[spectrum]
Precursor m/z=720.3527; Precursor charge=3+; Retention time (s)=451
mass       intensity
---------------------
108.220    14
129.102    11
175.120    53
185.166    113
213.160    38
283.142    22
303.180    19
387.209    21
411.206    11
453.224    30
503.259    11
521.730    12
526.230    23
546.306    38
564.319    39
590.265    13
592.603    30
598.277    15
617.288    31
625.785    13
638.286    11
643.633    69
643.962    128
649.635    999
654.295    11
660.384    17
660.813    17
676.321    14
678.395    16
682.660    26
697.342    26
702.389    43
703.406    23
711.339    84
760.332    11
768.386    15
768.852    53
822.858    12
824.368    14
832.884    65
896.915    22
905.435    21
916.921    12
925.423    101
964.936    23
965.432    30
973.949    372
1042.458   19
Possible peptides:
  LVPGQQDTSGRDHAGHAEAGR (99%)
PTMs: none; Molecular formula: C87H139N33O32; Calculated mass: 2158.0264 Da; Intensity explained: 79%; Cleavages seen: 14 of 20; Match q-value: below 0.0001; Protein: Response regulator (DVU_2580, Q728M3); Protein positions: 507-527
Peaks accounted for: y1 175.120; a2 185.166; b2 213.160; internal PGQ 283.142; y3 303.180; y9²⁺ 453.224; y5 503.259; internal PGQQD 526.230; y18³⁺ 617.288; y19³⁺ 649.635; y13²⁺ 660.813; y20³⁺ 682.660; y7 697.342; y14²⁺ 711.339; y15-NH3²⁺ 760.332; y8 768.386; y15²⁺ 768.852; y16-NH3²⁺ 824.368; y16²⁺ 832.884; y17²⁺ 896.915; y9 905.435; y18-NH3²⁺ 916.921; y18²⁺ 925.423; y19-H2O²⁺ 964.936; y19-NH3²⁺ 965.432; y19²⁺ 973.949

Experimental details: The study covers Nitratidesulfovibrio vulgaris str. Hildenborough and Methanococcus maripaludis S2. The proteins underwent trypsin digestion. The instrument was Orbitrap Exploris 480, and the fragmentation method was HCD.